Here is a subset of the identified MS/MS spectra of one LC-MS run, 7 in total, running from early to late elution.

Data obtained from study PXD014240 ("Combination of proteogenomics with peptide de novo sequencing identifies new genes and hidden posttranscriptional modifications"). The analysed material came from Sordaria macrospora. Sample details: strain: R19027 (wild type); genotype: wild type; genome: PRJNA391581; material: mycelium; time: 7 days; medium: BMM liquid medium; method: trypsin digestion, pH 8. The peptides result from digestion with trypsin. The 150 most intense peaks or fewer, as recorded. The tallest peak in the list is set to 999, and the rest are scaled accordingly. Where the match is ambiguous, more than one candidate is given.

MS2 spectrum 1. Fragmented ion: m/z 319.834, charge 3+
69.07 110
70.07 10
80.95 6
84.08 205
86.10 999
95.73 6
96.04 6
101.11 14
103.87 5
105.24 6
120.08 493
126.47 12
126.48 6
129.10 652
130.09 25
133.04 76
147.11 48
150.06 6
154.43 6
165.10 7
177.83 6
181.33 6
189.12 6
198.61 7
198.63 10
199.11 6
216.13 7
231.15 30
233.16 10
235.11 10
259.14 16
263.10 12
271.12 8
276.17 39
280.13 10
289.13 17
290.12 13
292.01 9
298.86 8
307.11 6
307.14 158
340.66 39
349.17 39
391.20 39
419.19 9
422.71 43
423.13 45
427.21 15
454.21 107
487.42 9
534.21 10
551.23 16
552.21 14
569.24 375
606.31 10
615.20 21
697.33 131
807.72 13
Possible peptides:
  IFKDFC[+57.0215]K: 0.99
Taxon: Sordaria macrospora; Residues whose order the peaks leave open: none
Annotated peaks: 84.08 imm K-NH3, 86.10 imm L/I, 101.11 imm K, 120.08 imm F, 129.10 y1-H2O, 130.09 y1-NH3, 133.04 imm C(cam), 147.11 y1, 233.16 a2, 235.11 internal DF-CO, 263.10 internal DF, 276.17 internal FK, 289.13 y2-H2O, 290.12 y2-NH3, 307.14 y2, 340.66 y5-NH3++, 349.17 y5++, 391.20 internal FKD, 422.71 y6++, 423.13 internal DFC[+57.0215], 454.21 y3, 551.23 y4-H2O, 552.21 y4-NH3, 569.24 y4, 697.33 y5

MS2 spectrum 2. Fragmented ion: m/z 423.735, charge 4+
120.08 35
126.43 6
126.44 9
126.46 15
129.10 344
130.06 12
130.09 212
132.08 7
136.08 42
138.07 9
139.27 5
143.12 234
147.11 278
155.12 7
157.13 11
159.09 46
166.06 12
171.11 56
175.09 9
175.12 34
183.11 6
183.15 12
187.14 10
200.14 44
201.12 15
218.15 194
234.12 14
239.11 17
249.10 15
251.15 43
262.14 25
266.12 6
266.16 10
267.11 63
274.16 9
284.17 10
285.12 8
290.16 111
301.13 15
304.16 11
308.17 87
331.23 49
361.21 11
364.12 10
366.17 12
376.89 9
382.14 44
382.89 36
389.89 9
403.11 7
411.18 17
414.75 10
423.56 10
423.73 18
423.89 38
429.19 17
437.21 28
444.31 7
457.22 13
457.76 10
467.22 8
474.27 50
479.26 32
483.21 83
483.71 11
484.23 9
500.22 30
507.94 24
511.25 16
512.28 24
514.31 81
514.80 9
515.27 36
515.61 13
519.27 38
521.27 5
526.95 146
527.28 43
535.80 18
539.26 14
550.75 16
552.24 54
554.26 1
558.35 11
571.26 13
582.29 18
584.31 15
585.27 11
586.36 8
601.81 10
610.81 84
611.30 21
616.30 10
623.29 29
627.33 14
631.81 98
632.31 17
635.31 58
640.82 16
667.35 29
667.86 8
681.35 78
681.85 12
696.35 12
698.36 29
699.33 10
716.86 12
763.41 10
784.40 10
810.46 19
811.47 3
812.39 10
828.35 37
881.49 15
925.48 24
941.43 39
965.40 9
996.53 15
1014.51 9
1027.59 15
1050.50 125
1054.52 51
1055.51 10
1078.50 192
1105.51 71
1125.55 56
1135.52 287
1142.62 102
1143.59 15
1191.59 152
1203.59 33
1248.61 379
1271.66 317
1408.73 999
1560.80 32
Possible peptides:
  LGIHEDAQNRNILAK: 0.99
Taxon: Sordaria macrospora; Residues whose order the peaks leave open: A7-Q8, N9-R10
Annotated peaks: 129.10 y1-H2O, 130.09 y1-NH3, 143.12 a2, 147.11 y1, 171.11 b2, 200.14 y2-H2O, 201.12 y2-NH3, 218.15 y2, 239.11 internal HE-CO, 249.10 internal HE-H2O, 251.15 internal IH, 267.11 internal HE, 308.17 internal GIH, 331.23 y3, 364.12 internal HED-H2O, 382.14 internal HED, 414.75 y7++, 437.21 internal GIHE, 444.31 y4, 507.94 y13+++, 514.31 y9++, 526.95 y14+++, 527.28 y14+++ isotope, 558.35 y5, 627.33 y11-H2O++, 681.35 b12++, 681.85 b12++ isotope, 696.35 y12-NH3++, 1142.62 y10, 1248.61 b11, 1271.66 y11, 1408.73 y12
Likely also present: HYQAAWDLHK (3+, m/z 423.54): 284.17 y2, 301.13 b2, 429.19 b3, 500.22 b4, 512.28 y4, 571.26 b5, 698.36 y5

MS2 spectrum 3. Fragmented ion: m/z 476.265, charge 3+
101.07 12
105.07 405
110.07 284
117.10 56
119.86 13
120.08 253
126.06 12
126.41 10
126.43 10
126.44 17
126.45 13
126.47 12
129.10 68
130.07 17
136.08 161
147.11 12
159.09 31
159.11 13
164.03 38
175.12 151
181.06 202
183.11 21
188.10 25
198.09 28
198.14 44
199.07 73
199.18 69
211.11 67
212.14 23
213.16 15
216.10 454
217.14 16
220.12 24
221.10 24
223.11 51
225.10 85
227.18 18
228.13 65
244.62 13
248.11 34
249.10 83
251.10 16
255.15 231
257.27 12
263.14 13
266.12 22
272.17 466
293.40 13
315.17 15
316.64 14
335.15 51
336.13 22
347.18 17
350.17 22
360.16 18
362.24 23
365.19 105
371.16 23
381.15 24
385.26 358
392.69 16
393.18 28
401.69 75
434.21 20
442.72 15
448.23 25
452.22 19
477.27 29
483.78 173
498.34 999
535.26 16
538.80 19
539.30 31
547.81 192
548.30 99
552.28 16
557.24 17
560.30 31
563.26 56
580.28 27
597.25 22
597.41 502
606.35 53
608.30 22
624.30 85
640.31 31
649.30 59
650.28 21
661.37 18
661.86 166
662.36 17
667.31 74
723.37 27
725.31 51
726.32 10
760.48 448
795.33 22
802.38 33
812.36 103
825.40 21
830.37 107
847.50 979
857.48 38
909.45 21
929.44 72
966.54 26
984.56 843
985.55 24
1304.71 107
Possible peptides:
  SQVQHSYVLLPR: 0.99
Taxon: Sordaria macrospora; Residues whose order the peaks leave open: S1-Q2
Annotated peaks: 101.07 imm Q, 110.07 imm H, 136.08 imm Y, 175.12 y1, 188.10 a2, 198.09 b2-H2O, 199.07 b2-NH3, 199.18 internal LL-CO, 213.16 internal VL, 216.10 b2, 225.10 internal HS, 227.18 internal LL, 228.13 internal QV, 255.15 y2-NH3, 263.14 internal YV, 266.12 internal QH, 272.17 y2, 315.17 b3, 350.17 internal SYV, 365.19 internal VQH, 385.26 y3, 483.78 y8-H2O++, 498.34 y4, 547.81 y9-H2O++, 548.30 y9-NH3++, 563.26 b5-NH3, 580.28 b5, 597.41 y5, 606.35 y10++, 649.30 b6-H2O, 650.28 b6-NH3, 661.37 y11-H2O++, 661.86 y11-NH3++, 662.36 y11-NH3++ isotope, 667.31 b6, 760.48 y6, 812.36 b7-H2O, 830.37 b7, 847.50 y7, 929.44 b8, 966.54 y8-H2O, 984.56 y8
Likely also present: FPDGTWVM[+15.9949]DSKK (3+, m/z 476.23): 147.11 y1, 362.24 y3, 477.27 y4, 624.30 y5, 723.37 y6, 909.45 y7

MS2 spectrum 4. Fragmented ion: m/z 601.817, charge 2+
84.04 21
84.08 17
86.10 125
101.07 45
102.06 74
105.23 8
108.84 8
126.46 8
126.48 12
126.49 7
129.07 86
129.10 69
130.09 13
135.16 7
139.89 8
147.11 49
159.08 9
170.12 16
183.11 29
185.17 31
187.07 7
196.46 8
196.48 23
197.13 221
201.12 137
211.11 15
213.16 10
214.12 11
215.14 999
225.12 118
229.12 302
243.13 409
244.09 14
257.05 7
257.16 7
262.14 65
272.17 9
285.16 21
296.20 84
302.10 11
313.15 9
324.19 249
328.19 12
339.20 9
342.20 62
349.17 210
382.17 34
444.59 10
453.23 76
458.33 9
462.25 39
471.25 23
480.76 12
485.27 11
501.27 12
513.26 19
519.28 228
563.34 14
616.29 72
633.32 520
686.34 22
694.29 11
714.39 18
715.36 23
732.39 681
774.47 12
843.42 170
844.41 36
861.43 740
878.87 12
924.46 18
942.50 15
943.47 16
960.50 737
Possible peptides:
  EIVEVNGLSDK: 0.99
Taxon: Sordaria macrospora; Residues whose order the peaks leave open: E1-I2
Annotated peaks: 84.04 imm E-H2O, 84.08 imm K-NH3, 86.10 imm L/I, 102.06 a1, 129.10 y1-H2O, 130.09 y1-NH3, 147.11 y1, 183.11 internal LS-H2O, 201.12 internal LS, 211.11 internal VE-H2O, 214.12 internal VN, 215.14 a2, 225.12 b2-H2O, 229.12 internal VE, 243.13 b2, 262.14 y2, 285.16 internal NGL, 324.19 b3-H2O, 328.19 internal VEV, 342.20 b3, 349.17 y3, 453.23 b4-H2O, 462.25 y4, 480.76 y9++, 501.27 y5-H2O, 519.28 y5, 616.29 y6-NH3, 633.32 y6, 715.36 y7-NH3, 732.39 y7, 843.42 y8-H2O, 844.41 y8-NH3, 861.43 y8, 924.46 b9-NH3, 942.50 y9-H2O, 943.47 y9-NH3, 960.50 y9

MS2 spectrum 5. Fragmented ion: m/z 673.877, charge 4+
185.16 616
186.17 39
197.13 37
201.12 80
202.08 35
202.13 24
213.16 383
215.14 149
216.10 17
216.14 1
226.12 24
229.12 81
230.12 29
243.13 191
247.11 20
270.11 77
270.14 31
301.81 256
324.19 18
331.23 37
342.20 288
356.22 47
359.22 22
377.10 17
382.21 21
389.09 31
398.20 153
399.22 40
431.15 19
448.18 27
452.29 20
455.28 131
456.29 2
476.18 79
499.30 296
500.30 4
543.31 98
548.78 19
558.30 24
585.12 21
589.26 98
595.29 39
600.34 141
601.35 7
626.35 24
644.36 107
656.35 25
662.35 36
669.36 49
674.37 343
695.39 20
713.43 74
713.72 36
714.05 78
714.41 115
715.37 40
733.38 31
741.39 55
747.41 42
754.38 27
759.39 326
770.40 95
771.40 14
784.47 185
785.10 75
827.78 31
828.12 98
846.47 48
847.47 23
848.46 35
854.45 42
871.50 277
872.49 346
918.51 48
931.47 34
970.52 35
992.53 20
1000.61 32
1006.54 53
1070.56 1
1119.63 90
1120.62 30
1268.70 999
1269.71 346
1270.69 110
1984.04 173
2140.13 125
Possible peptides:
  VLELVGVASNKNTVPGDKSALTPGGLR: 0.90
Taxon: Sordaria macrospora; Residues whose order the peaks leave open: V1-L2, G6-V14, P15-K18, P23-R27
Annotated peaks: 213.16 b2, 270.11 internal PGD, 324.19 b3-H2O, 342.20 b3, 356.22 internal LEL, 398.20 internal PGDK, 455.28 b4, 456.29 b4 isotope, 499.30 y5, 600.34 y6, 601.35 y6 isotope, 626.35 y13-NH3++, 713.43 y7, 713.72 y22+++, 784.47 y8, 871.50 y9, 1119.63 y23++, 1268.70 y13, 1269.71 y13 isotope

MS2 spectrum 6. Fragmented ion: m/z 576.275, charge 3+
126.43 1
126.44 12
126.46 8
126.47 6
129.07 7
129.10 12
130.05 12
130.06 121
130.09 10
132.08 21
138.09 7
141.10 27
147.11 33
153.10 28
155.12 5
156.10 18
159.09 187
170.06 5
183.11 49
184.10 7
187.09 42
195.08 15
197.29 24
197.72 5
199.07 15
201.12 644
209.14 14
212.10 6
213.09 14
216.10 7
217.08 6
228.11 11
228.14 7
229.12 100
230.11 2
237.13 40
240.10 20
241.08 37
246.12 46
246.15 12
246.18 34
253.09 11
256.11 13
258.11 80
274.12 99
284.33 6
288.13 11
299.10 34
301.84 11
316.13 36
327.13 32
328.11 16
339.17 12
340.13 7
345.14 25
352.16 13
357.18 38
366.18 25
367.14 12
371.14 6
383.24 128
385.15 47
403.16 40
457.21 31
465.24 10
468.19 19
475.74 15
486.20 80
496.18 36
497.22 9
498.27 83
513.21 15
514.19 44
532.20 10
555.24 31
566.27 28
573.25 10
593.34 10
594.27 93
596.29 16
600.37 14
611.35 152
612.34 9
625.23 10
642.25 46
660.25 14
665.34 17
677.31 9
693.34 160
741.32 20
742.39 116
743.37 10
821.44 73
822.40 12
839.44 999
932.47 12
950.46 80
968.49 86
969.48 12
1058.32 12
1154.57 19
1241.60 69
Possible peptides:
  DLQESWEPMLDHVK: 0.99
Taxon: Sordaria macrospora; Residues whose order the peaks leave open: D1-L2
Annotated peaks: 129.10 y1-H2O, 130.09 y1-NH3, 147.11 y1, 159.09 imm W, 199.07 internal ES-H2O, 201.12 a2, 209.14 internal HV-CO, 217.08 internal ES, 229.12 b2, 230.11 internal QE-CO, 237.13 internal HV, 240.10 internal QE-H2O, 246.12 internal SW-CO, 246.18 y2, 253.09 internal DH, 256.11 internal SW-H2O, 258.11 internal QE, 274.12 internal SW, 288.13 internal WE-CO, 316.13 internal WE, 327.13 internal QES-H2O, 339.17 b3-H2O, 345.14 internal QES, 352.16 internal DHV, 357.18 b3, 366.18 internal LDH, 383.24 y3, 385.15 internal ESW-H2O, 403.16 internal ESW, 457.21 internal PMLD, 465.24 internal LDHV, 475.74 y8-H2O++, 498.27 y4, 532.20 internal ESWE, 555.24 b5-H2O, 573.25 b5, 593.34 y5-H2O, 594.27 internal PMLDH, 611.35 y5, 677.31 y11-NH3++, 693.34 internal PMLDHV, 741.32 b12++, 742.39 y6, 821.44 y7-H2O, 839.44 y7, 950.46 y8-H2O, 968.49 y8, 1154.57 y9, 1241.60 y10

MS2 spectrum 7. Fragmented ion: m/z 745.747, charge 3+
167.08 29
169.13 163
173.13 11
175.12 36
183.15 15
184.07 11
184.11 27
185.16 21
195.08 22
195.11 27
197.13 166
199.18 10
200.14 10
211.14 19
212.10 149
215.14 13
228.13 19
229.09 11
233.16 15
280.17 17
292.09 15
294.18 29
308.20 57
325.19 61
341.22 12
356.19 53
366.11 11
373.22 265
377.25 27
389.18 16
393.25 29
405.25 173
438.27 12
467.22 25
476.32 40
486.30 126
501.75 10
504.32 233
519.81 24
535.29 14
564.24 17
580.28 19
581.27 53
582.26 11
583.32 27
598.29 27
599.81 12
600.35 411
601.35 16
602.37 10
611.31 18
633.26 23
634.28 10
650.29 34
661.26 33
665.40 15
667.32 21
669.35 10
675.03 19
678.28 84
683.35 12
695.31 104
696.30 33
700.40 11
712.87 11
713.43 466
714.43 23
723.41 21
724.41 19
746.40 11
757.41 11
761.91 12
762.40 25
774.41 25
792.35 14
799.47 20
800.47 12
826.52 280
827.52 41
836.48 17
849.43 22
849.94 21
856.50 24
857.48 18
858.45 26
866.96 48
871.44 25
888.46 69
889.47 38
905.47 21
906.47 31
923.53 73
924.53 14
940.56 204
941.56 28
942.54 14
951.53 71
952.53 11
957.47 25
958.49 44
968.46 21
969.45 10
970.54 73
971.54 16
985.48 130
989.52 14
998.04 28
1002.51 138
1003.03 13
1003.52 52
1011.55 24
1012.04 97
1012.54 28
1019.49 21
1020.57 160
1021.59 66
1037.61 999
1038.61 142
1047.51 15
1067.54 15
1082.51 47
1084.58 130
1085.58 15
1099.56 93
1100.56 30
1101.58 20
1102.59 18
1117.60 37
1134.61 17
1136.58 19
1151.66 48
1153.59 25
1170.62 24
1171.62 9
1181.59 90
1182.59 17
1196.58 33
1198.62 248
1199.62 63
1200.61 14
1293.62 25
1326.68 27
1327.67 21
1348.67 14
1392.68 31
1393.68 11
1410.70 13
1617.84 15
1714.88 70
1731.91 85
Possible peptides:
  VPPPLPPTGNNNPNLLNLPTR: 0.99
Taxon: Sordaria macrospora; Residues whose order the peaks leave open: V1-P2, P4-L5, P6-T8, P19-T20
Annotated peaks: 169.13 a2, 175.12 y1, 183.15 internal PL-CO, 184.11 internal NP-CO, 195.11 internal PP, 197.13 b2, 200.14 internal NL-CO, 211.14 internal PL, 212.10 internal NP, 228.13 internal NL, 229.09 internal NN, 294.18 b3, 308.20 internal PPL, 325.19 internal PNL, 341.22 internal NLL, 356.19 y3-NH3, 373.22 y3, 405.25 y7-NH3++, 438.27 internal PNLL, 467.22 internal PPTGN, 476.32 a5, 486.30 y4, 504.32 b5, 581.27 internal PPTGNN, 583.32 y5-NH3, 600.35 y5, 601.35 y5 isotope, 665.40 internal PNLLNL, 713.43 y6, 714.43 y6 isotope, 799.47 b8, 826.52 y7, 827.52 y7 isotope, 856.50 b9, 923.53 y8-NH3, 924.53 y8-NH3 isotope, 940.56 y8, 941.56 y8 isotope, 942.54 a10, 970.54 b10, 971.54 b10 isotope, 1037.61 y9, 1038.61 y9 isotope, 1067.54 b11-NH3, 1084.58 b11, 1085.58 b11 isotope, 1151.66 y10, 1181.59 b12-NH3, 1182.59 b12-NH3 isotope, 1198.62 b12, 1199.62 b12 isotope, 1392.68 b14-NH3, 1393.68 b14-NH3 isotope, 1617.84 y15-NH3, 1714.88 y16-NH3, 1731.91 y16